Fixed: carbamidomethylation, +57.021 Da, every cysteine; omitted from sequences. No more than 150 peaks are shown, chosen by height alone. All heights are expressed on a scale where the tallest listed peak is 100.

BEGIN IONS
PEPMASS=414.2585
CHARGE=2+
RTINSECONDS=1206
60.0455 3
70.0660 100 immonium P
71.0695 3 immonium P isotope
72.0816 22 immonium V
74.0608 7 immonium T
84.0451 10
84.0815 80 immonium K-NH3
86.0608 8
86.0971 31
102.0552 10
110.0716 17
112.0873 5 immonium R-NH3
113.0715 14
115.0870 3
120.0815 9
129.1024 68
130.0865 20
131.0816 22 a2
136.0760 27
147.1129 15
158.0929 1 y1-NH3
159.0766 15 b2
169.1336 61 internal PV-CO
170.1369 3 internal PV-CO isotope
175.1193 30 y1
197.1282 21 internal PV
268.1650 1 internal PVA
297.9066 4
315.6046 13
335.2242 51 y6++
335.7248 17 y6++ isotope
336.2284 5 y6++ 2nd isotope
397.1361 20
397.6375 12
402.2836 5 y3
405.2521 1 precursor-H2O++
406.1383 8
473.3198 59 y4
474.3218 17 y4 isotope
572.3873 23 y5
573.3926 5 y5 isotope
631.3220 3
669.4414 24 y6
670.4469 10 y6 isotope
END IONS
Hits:
- GTPVAVKR	0.99
Precursor error: -0.0 ppm
Matched intensity: 66%
Bond coverage: 5 of 7
Protein: Serine/threonine-protein kinase VIK (VIK, Q9XI87)
Precursor neutral mass: 826.502 Da
Order not fixed by the main ion series: G1-T2, V6-K7

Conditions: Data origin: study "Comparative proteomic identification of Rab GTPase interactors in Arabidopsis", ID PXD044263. This sample is of Arabidopsis thaliana origin. Sample conditions: strain: Col-0; material: roots; treatment: naphthyl acetic acid; dose: 5 µM; time: 3 days after treatment (17 days growth); medium: 0.3x Murashige and Skoog, 1% sucrose, liquid; extract: anti-GFP co-immunoprecipitation of crosslinked microsomes. The sample was digested using trypsin. Note that the instrument was Q Exactive.